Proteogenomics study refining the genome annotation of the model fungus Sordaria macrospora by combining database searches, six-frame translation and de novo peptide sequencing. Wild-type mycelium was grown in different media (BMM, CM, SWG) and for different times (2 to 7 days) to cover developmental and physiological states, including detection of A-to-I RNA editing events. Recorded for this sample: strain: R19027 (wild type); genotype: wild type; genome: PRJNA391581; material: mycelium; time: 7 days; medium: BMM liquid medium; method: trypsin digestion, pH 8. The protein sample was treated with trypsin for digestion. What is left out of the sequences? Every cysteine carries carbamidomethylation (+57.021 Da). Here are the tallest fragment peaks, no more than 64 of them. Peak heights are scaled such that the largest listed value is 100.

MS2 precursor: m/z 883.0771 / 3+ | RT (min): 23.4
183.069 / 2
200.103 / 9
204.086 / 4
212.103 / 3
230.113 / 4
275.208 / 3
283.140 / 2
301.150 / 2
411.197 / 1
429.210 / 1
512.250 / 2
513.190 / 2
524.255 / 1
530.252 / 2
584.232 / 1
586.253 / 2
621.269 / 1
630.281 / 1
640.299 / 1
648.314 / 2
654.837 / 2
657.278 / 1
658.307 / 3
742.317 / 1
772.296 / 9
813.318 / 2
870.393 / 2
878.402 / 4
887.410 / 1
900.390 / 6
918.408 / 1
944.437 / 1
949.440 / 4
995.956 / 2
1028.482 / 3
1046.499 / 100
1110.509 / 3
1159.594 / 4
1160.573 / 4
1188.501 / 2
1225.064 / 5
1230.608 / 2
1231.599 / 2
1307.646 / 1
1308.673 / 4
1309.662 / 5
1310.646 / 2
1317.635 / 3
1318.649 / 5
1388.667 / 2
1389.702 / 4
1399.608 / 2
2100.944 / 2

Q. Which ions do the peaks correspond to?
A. {"275.208": "y2", "648.314": "y5", "878.402": "y7", "949.440": "y8", "1046.499": "y9", "1159.594": "y10", "1230.608": "y11", "1317.635": "y12", "1388.667": "y13", "200.103": "b2", "301.150": "b3", "429.210": "b4", "530.252": "b5", "658.307": "b6", "887.410": "b8", "944.437": "b9", "1188.501": "b11", "1028.482": "y9-H2O", "2100.944": "y20-NH3", "283.140": "b3-H2O", "411.197": "b4-H2O", "512.250": "b5-H2O", "640.299": "b6-H2O", "742.317": "b7-NH3", "870.393": "b8-NH3", "1399.608": "b14-H2O", "230.113": "int(QT)", "1318.649": "y12 isotope"}

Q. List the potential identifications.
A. AQTQTQTQGDEAASAIPATEEEDKK [fairly confident]

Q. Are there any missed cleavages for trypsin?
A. Missed cleavages: 1; C-terminal to K24.

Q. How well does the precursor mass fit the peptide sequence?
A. Referenced to the computed m/z of 883.0825, the error is -6.1 ppm.

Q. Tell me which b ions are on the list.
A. b2, b3, b4, b5, b6, b8, b9 and b11.